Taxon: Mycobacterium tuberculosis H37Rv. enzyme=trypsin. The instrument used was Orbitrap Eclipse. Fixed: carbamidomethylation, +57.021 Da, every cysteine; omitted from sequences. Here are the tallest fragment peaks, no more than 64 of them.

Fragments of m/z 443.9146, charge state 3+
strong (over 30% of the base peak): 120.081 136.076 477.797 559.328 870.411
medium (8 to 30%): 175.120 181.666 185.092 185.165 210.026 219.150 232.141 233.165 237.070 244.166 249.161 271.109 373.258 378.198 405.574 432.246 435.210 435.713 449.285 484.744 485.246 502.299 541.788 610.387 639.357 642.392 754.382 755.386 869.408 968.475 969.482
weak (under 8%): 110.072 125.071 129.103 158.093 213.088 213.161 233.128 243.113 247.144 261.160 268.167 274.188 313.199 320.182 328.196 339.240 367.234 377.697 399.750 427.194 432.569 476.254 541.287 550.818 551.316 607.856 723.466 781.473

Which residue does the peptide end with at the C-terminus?
Arginine [R].

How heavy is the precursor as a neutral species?
1328.722 Da, obtained as 3 × (m/z − 1.00728).

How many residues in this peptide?
Peptide length = 12 residues.

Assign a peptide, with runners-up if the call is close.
{"DPYGVRPLSLGR": 0.99}

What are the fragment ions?
y1 = 175.120, y2 = 232.141, y6 = 642.392, y7++ = 399.750, y8++ = 449.285, y9++ = 477.797, y10++ = 559.328, y11++ = 607.856, y11+++ = 405.574, b2 = 213.088, y1-NH3 = 158.093, y3-NH3 = 328.196, y7-NH3 = 781.473, y10-NH3++ = 550.818, b9-NH3++ = 484.744, b10-NH3++ = 541.287, a2 = 185.092, internal GVR = 313.199, Y immonium = 136.076, y10-NH3++ M+1 = 551.316
Probable second peptide in the scan: VFLVDDHEVVR (3+), giving b2 = 247.144, y2 = 274.188, y3 = 373.258, y4 = 502.299, y5 = 639.357, y6 = 754.382, y7 = 869.408, y8 = 968.475